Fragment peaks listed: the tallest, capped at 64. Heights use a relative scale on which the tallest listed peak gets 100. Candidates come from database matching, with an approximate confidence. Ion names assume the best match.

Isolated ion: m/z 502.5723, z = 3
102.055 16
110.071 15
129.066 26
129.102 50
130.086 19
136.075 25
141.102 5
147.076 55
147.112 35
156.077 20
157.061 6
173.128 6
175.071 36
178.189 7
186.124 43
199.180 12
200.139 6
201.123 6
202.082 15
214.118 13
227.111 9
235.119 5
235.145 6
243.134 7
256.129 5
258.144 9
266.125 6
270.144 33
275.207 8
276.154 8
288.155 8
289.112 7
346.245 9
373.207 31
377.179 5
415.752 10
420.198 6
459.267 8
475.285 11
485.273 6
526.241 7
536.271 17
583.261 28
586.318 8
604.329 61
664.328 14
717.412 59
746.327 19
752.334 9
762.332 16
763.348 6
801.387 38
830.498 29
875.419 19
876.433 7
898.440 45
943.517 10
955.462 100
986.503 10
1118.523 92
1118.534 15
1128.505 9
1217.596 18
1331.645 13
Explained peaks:
| m/z | ion |
|---|---|
| 147.112 | y1 +K |
| 276.154 | y2 +E |
| 373.207 | y3 +P |
| 536.271 | y4 +Y |
| 664.328 | y5 +Q |
| 801.387 | y6 +H |
| 898.440 | y7 +P |
| 955.462 | y8 +G |
| 1118.523 | y9 +Y |
| 1217.596 | y10 +V |
| 1331.645 | y11 +N |
| 175.071 | b2 +SS |
| 289.112 | b3 +N |
| 129.102 | y1-H2O |
| 130.086 | y1-NH3 |
| 258.144 | y2-H2O |
| 157.061 | b2-H2O |
| 147.076 | a2 |
| 186.124 | int NV-CO |
| 202.082 | int SN |
| 214.118 | int NV |
| 235.119 | int PH |
| 266.125 | int HQ |
| 377.179 | int NVY |
| 420.198 | int GPHQ |
| 526.241 | int PHQY |
| 752.334 | int PHQYPE |
| 102.055 | immonium E |
| 110.071 | immonium H |
| 136.075 | immonium Y |
Call: SSNVYGPHQYPEK (confidence 0.99)
Calculated monoisotopic mass: 1504.6947 Da; Precursor error: +0.3 ppm; Intensity explained: 60%; Backbone bonds with an ion: 11 of 12; Measured neutral mass: 1504.695 Da

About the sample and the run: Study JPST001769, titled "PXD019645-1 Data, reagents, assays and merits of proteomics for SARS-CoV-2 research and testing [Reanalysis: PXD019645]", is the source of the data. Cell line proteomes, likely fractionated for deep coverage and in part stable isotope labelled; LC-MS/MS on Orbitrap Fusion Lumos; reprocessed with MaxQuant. Protein cleavage by trypsin. Note that the instrument was Orbitrap Fusion Lumos.